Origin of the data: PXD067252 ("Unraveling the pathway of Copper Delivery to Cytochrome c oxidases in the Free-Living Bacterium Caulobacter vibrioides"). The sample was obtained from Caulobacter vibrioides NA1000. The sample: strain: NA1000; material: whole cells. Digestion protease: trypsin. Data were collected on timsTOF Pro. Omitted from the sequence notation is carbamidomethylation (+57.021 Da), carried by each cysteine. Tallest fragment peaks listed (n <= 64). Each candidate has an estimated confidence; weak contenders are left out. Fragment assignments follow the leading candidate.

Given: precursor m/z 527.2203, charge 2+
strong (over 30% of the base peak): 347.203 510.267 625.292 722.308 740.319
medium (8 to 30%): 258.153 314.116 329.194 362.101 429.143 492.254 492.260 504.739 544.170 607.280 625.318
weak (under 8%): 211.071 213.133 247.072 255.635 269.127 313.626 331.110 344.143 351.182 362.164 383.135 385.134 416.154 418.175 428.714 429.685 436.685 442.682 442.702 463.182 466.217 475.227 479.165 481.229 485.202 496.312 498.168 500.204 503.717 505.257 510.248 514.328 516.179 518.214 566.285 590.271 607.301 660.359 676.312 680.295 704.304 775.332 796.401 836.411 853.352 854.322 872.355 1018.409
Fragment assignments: {"y3": 347.203, "y4": 510.267, "y4^2": 255.635, "y5": 625.292, "y6": 740.319, "b3": 314.116, "b4": 429.143, "b5": 544.170, "y2-H2O": 258.153, "y3-H2O": 329.194, "y4-H2O": 492.254, "y5-H2O": 607.280, "y6-H2O": 722.308, "y7-H2O": 853.352, "p-H2O^2": 518.214, "internal MD": 247.072, "internal MDD": 362.101}
Call: (pyro)-EAMDDYATR
ID confidence: toss-up